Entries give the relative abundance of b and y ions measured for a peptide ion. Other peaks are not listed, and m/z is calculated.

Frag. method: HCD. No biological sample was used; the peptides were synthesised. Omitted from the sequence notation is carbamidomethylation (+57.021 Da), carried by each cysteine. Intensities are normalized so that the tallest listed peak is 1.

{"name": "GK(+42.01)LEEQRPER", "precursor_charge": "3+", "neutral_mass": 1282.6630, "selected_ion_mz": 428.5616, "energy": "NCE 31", "mass": [175.119,228.134,341.218,343.191,401.214,407.712,472.233,528.775], "relInt": [0.07,0.12,0.02,0.14,0.06,0.09,0.29,1.00], "label": ["y1","b2","b3","y5^2","y3","y6^2","y7^2","y8^2"]}

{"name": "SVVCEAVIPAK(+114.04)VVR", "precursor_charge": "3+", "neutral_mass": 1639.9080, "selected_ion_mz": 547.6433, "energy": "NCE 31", "mass": [175.119,187.108,274.187,286.176,308.200,373.256,392.245,446.207,448.787,575.249,598.362,615.394,646.286,678.377,686.431,727.911,745.355,783.484,896.568,995.636,1066.673,1195.716], "relInt": [0.05,0.22,0.02,0.04,0.01,0.04,0.59,0.01,0.04,0.02,0.01,0.07,0.10,0.03,0.09,0.02,0.05,1.00,0.19,0.07,0.06,0.04], "label": ["y1","b2","y2","b3","y4^2","y3","y6^2","b4","y7^2","b5","y10^2","y4","b6","y11^2","y5","y12^2","b7","y6","y7","y8","y9","y10"]}

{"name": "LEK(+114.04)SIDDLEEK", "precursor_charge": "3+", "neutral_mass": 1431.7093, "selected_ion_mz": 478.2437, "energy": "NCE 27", "mass": [147.113,243.134,276.155,317.158,374.672,405.198,458.225,485.272,518.282,572.304,595.799,633.309,748.336,861.420,915.442,948.452], "relInt": [0.15,0.32,0.22,0.04,0.03,0.16,0.05,0.05,0.31,0.14,0.23,0.42,1.00,0.11,0.08,0.17], "label": ["y1","b2","y2","y5^2","y6^2","y3","b7^2","b3","y4","b4","y9^2","y5","y6","y7","b7","y8"]}